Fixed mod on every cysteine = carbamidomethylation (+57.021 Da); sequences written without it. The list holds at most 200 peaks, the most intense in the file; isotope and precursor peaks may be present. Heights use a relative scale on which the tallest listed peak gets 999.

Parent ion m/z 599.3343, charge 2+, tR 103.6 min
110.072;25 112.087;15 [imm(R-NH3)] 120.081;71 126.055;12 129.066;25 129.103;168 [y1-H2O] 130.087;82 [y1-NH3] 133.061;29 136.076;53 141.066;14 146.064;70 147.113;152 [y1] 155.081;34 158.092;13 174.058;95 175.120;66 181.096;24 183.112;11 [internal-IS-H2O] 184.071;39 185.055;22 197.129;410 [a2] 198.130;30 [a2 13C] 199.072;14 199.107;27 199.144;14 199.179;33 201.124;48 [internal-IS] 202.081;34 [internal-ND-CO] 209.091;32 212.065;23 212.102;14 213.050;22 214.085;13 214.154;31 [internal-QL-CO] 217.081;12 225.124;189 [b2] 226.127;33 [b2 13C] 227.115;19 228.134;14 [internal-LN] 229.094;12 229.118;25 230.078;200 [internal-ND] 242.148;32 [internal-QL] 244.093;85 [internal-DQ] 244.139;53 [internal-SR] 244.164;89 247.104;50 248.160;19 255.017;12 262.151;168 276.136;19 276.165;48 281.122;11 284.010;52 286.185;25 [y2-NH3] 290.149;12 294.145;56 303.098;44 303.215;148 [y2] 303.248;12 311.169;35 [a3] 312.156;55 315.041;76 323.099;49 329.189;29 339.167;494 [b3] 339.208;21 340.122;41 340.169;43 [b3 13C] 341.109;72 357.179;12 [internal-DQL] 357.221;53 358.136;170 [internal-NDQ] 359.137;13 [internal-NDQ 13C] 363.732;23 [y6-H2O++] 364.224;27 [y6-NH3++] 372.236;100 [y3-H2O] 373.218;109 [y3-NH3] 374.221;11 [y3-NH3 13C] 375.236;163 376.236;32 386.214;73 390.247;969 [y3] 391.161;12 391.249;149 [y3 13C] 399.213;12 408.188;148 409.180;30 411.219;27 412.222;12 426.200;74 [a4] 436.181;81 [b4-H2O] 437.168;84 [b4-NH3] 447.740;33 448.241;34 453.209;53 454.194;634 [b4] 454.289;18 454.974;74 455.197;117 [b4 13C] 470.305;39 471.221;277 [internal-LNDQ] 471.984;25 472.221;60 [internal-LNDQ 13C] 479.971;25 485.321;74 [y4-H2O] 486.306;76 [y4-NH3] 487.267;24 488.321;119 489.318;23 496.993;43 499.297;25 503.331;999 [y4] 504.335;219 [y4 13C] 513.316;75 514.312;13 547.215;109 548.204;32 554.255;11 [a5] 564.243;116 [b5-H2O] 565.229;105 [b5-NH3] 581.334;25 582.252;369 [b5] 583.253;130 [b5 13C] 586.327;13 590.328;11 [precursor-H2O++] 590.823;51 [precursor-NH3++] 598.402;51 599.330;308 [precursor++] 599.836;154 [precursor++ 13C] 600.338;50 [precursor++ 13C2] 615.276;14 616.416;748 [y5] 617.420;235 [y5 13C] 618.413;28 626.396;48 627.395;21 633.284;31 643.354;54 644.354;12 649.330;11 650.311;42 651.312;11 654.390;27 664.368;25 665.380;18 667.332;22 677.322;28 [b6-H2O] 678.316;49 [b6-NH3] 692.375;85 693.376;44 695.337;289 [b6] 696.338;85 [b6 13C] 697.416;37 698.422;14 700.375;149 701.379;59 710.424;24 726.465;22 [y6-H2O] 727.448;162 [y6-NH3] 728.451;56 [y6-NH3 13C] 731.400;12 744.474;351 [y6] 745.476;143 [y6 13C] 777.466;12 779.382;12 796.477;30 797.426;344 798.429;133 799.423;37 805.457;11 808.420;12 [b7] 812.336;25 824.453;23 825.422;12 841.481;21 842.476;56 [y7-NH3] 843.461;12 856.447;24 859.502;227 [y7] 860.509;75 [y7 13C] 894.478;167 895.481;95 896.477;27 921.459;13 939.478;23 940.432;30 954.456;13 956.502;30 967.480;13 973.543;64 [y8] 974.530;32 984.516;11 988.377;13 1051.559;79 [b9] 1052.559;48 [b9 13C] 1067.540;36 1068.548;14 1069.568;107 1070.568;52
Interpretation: (-17.03)-QLNDQLISRK [near certain]
Molecular formula: C51H88N16O17
Theoretical neutral mass: 1196.6513 Da
Mass error: +2.3 ppm
Intensity explained: 67%
Cleavages seen: 8 of 9
Protein match: Trafficking protein particle complex subunit 8 (TRAPPC8, Q9Y2L5)
Protein's organism: Homo sapiens
Observed mass: 1196.654 Da

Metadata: Origin (species): Homo sapiens. Sample conditions: strain: HEK293T; material: cells; method: Q Exactive, data-dependent MS/MS. The peptides result from digestion with trypsin. Fragmented using HCD.